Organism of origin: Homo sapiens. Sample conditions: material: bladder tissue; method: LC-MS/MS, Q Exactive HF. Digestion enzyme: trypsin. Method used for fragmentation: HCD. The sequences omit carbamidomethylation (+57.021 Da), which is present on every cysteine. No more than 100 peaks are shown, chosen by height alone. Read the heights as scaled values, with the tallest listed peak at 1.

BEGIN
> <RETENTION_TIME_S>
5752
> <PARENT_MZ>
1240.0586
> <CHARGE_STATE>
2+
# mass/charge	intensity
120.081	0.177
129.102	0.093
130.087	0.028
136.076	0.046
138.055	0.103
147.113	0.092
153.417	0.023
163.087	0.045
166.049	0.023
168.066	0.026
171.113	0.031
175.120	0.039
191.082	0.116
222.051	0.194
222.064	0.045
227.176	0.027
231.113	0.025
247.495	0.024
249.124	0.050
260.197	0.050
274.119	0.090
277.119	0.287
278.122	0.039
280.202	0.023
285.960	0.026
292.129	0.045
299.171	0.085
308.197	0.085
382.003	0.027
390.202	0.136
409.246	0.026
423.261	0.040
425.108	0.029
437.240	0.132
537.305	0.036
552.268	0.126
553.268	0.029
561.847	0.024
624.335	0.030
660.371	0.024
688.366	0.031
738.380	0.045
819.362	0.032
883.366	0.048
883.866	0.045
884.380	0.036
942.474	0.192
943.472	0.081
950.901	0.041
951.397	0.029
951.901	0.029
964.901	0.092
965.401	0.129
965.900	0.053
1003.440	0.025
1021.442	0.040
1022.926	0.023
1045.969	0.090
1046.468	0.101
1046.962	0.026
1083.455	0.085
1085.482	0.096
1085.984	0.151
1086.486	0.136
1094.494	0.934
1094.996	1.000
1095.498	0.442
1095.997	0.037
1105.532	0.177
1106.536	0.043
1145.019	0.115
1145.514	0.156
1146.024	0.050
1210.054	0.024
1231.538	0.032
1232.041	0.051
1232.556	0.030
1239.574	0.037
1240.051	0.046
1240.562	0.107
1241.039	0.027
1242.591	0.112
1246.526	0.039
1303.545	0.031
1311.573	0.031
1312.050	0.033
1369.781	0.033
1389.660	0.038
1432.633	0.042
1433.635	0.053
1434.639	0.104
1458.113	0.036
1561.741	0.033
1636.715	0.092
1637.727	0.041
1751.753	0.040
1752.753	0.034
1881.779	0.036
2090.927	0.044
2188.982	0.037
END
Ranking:
* [Carbamyl]-FTPPLEDSCFHYGFNSNYLK 0.99
Modified residues: carbamylation on the N-terminus | Elemental formula: C114H155N27O34S | Theoretical neutral mass: 2478.0950 Da | Explained intensity: 68% | Bonds covered: 15 of 19 | From protein: Epoxide hydrolase 1 (EPHX1, P07099) | Organism: Homo sapiens | Measured neutral mass: 2478.103 Da | Residues whose order the peaks leave open: P4-E6, S8-C9, G13-F14
Fragment matches: y18(2+) iso1 at 1095.00, y18(2+) at 1094.49, y18(2+) iso2 at 1095.50, y8 at 942.47, y9 at 1105.53, immonium F at 120.08, y19(2+) iso1 at 1145.51, y18-17(2+) at 1085.98, y18-17(2+) iso1 at 1086.49, int. PPLE at 437.24, int. PPLED at 552.27, b1 at 191.08, y19(2+) at 1145.02, y10 at 1242.59, precursor(2+) iso1 at 1240.56, y17(2+) iso1 at 1046.47, y18-18(2+) at 1085.48, y1-18 at 129.10, y13 at 1636.72, y1 at 147.11, b2-18 at 274.12, y17(2+) at 1045.97, int. PPL at 308.20, y8 iso1 at 943.47, precursor-17(2+) iso1 at 1232.04, y2 at 260.20, y19(2+) iso2 at 1146.02, precursor(2+) at 1240.05, immonium Y at 136.08, b2 at 292.13, a1 at 163.09, y6 at 738.38, y17 at 2090.93, y9 iso1 at 1106.54, y13 iso1 at 1637.73, y3 at 423.26, y14 at 1751.75, y11 at 1389.66, y18(2+) iso3 at 1096.00, y4 at 537.31, y14 iso1 at 1752.75, precursor-17(2+) at 1231.54, y5 at 624.34, int. PPLED iso1 at 553.27, y1-17 at 130.09, int. TPPL at 409.25, y17(2+) iso2 at 1046.96